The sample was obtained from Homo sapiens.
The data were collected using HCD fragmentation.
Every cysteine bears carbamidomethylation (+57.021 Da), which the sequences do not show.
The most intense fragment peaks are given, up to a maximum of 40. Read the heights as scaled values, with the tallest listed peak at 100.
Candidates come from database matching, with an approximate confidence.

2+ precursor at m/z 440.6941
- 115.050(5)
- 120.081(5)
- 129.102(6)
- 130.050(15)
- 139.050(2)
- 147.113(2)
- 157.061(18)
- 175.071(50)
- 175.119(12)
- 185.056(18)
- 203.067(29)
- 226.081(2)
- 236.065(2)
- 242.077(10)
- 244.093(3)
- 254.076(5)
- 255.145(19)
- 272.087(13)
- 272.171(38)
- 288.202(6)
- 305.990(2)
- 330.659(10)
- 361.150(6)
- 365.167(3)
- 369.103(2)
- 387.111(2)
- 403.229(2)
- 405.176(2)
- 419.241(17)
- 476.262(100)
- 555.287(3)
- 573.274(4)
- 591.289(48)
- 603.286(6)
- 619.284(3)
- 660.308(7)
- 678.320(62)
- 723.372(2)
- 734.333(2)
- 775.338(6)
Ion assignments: 175.119 [y1 +R] | 272.171 [y2 +P] | 419.241 [y3 +F] | 476.262 [y4 +G] | 591.289 [y5 +N(deam)] | 678.320 [y6 +S] | 203.067 [b2 +DS] | 255.145 [y2-17] | 660.308 [y6-18] | 330.659 [y6-18^2] | 185.056 [b2-18] | 272.087 [b3-18] | 387.111 [b4-18] | 175.071 [a2] | 120.081 [imm F]
Hits:
- DSSN(deam)GFPR, 0.99
Mods: deamidation on N4
Monoisotopic mass: 879.3723 Da
Protein: Cytosolic arginine sensor for mTORC1 subunit 1 (CASTOR1, Q8WTX7)
Protein positions: 158-165
Protein's organism: Homo sapiens